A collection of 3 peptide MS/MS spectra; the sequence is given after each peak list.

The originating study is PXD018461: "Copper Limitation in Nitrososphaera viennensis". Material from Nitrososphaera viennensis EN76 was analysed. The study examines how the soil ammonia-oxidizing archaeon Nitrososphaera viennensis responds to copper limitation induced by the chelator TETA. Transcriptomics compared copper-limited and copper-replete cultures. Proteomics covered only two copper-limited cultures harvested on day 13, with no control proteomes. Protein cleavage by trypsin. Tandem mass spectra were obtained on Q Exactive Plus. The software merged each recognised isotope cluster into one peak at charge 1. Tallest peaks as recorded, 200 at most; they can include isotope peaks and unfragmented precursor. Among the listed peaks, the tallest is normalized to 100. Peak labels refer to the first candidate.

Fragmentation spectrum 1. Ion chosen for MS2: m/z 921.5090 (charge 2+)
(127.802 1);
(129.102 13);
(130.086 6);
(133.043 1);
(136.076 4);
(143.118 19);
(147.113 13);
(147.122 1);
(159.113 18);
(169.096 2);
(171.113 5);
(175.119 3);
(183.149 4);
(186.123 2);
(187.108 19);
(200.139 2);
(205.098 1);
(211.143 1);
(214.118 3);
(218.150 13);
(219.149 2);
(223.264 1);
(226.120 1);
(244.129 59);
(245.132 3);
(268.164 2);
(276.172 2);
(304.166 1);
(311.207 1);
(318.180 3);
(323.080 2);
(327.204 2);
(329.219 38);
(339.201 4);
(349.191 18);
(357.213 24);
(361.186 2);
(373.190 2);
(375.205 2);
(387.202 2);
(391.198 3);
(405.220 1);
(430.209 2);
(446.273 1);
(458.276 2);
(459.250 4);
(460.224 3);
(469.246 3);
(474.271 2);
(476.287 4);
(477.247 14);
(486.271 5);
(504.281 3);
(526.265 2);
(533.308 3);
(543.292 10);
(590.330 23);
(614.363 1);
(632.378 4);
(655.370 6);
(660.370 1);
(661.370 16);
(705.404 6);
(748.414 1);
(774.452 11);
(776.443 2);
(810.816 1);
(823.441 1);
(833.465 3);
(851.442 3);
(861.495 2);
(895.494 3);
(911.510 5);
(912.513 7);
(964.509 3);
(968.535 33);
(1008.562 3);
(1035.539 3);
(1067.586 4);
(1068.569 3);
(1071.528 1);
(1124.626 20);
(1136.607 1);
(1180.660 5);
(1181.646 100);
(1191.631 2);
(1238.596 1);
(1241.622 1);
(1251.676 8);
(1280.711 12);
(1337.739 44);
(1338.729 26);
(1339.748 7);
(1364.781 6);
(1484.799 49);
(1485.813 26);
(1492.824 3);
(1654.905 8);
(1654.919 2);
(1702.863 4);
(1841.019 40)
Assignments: 147.113 = y_1 +K | 218.150 = y_2 +A | 349.191 = y_3 +M | 477.247 = y_4 +Q | 590.330 = y_5 +I | 661.370 = y_6 +A | 774.452 = y_7 +L | 911.510 = y_8 +H | 968.535 = y_9 +G | 1124.626 = y_11 +GV | 1181.646 = y_12 +G | 1280.711 = y_13 +V | 1337.739 = y_14 +G | 1484.799 = y_15 +F | 1654.905 = y_17 +GI | 187.108 = b_2 +SV | 244.129 = b_3 +G | 357.213 = b_4 +I | 504.281 = b_5 +F | 660.370 = b_7 +GV | 1180.660 = b_13 | 1251.676 = b_14 +A | 1364.781 = b_15 +I | 1492.824 = b_16 +Q | 129.102 = y_1-H2O | 130.086 = y_1-NH3 | 200.139 = y_2-H2O | 460.224 = y_4-NH3 | 169.096 = b_2-H2O | 226.120 = b_3-H2O | 339.201 = b_4-H2O | 486.271 = b_5-H2O | 543.292 = b_6-H2O | 159.113 = a_2 | 329.219 = a_4 | 476.287 = a_5 | 632.378 = a_7 | 1841.019 = p | 143.118 = int. GI-CO | 171.113 = int. GI | 205.098 = int. FG | 214.118 = int. GVG | 304.166 = int. FGV | 318.180 = int. GIF | 361.186 = int. FGVG | 373.190 = int. IQM | 375.205 = int. GIFG | 245.132 = b_3 M+1 | 912.513 = y_8 M+1 | 1485.813 = y_15 M+1
Leading candidate: SVGIFGVGGVGHLAIQMAK picked at isotope +1 99%

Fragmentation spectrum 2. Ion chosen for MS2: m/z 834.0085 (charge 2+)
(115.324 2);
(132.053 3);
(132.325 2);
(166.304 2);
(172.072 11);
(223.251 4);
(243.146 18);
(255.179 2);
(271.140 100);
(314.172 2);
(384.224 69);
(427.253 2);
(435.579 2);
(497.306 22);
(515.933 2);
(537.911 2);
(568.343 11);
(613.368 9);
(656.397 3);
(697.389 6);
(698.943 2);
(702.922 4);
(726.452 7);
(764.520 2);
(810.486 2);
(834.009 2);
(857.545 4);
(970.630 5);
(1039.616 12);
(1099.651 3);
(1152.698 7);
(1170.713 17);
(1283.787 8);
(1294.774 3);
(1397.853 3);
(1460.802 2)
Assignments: 857.545 = y_7 | 970.630 = y_8 +L | 1170.713 = y_10 +AE | 1283.787 = y_11 +L | 698.943 = y_12++ +L | 172.072 = b_2 +(+43.01)-GA | 271.140 = b_3 +V | 384.224 = b_4 +L | 497.306 = b_5 +L | 568.343 = b_6 +A | 697.389 = b_7 +E | 1294.774 = b_12 | 726.452 = y_6-H2O | 1152.698 = y_10-H2O | 702.922 = b_13-H2O++ | 243.146 = a_3 | 834.009 = p++ | 314.172 = int. LAE | 427.253 = int. LLAE
Leading candidate: (+43.01)-GAVLLAELLKDKQIL 90%

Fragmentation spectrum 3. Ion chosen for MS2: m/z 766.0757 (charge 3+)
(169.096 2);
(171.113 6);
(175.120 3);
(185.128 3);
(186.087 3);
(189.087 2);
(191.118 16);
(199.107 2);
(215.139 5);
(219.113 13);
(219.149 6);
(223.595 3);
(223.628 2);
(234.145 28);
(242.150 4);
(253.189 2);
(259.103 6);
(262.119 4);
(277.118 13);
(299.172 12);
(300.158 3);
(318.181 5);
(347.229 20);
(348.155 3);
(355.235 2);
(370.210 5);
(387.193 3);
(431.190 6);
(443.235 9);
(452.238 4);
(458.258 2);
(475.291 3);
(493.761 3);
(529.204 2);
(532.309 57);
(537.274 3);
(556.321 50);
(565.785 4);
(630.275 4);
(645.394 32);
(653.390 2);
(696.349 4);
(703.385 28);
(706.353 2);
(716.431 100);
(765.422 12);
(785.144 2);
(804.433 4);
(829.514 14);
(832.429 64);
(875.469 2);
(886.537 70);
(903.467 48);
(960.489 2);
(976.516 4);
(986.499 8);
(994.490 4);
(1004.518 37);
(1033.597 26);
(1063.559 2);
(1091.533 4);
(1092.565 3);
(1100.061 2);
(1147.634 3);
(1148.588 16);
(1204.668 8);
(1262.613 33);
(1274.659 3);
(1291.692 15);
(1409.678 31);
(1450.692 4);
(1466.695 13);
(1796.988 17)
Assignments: 234.145 = y_2 +SK | 347.229 = y_3 +I | 475.291 = y_4 +Q | 532.309 = y_5 +G | 645.394 = y_6 +L | 716.431 = y_7 +A | 829.514 = y_8 +I | 886.537 = y_9 +G | 1033.597 = y_10 +F | 1147.634 = y_11 +N | 1204.668 = y_12 +G | 1291.692 = y_13 +S | 443.235 = b_4 | 556.321 = b_5 +I | 703.385 = b_6 +F | 832.429 = b_7 +E | 903.467 = b_8 +A | 452.238 = b_8++ | 1004.518 = b_9 +T | 1262.613 = b_12 +SGN | 1409.678 = b_13 +F | 1466.695 = b_14 +G | 458.258 = y_4-NH3 | 1274.659 = y_13-NH3 | 986.499 = b_9-H2O | 493.761 = b_9-H2O++ | 537.274 = b_10-H2O++ | 565.785 = b_11-H2O++ | 804.433 = a_7 | 875.469 = a_8 | 976.516 = a_9 | 171.113 = int. GI | 185.128 = int. IA | 186.087 = int. GQ | 189.087 = int. TS | 215.139 = int. TI | 242.150 = int. QI | 259.103 = int. SGN | 262.119 = int. NF | 277.118 = int. FE | 299.172 = int. LGQ | 318.181 = int. FGI | 348.155 = int. FEA | 355.235 = int. GIAL | 370.210 = int. ALGQ
Leading candidate: RGQTIFEATSGNFGIALGQISK picked at isotope +1 99%